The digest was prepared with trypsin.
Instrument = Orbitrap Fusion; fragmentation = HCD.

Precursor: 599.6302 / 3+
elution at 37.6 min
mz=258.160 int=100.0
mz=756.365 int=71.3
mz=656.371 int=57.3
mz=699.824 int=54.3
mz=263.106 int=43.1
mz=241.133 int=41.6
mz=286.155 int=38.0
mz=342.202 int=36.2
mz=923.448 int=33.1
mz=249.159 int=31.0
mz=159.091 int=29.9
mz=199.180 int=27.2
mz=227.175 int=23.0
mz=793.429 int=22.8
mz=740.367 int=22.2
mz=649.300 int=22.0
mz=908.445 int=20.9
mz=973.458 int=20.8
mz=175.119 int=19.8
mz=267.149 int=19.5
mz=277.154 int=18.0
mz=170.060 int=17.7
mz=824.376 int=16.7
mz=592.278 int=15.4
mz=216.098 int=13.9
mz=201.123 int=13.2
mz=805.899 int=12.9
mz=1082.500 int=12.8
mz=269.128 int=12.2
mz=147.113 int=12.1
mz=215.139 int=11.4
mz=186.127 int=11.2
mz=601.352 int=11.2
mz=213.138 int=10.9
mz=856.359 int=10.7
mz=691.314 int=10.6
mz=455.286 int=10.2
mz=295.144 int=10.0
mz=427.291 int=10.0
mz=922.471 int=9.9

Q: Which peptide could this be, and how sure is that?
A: WVITNTC[Carbamidomethyl]EHPEAALR (confidence 99%)

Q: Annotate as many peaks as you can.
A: {"Imm-W": 159.091, "y1": 175.119, "int(IT)": 215.139, "int(TN)": 216.098, "a2": 258.160, "b2": 286.155, "y10^2": 592.278, "y11^2": 649.300, "y6": 656.371, "y12-NH3^2": 691.314, "y12^2": 699.824, "y13^2": 756.365, "y7": 793.429, "y14^2": 805.899, "y8": 922.471, "y9": 1082.500}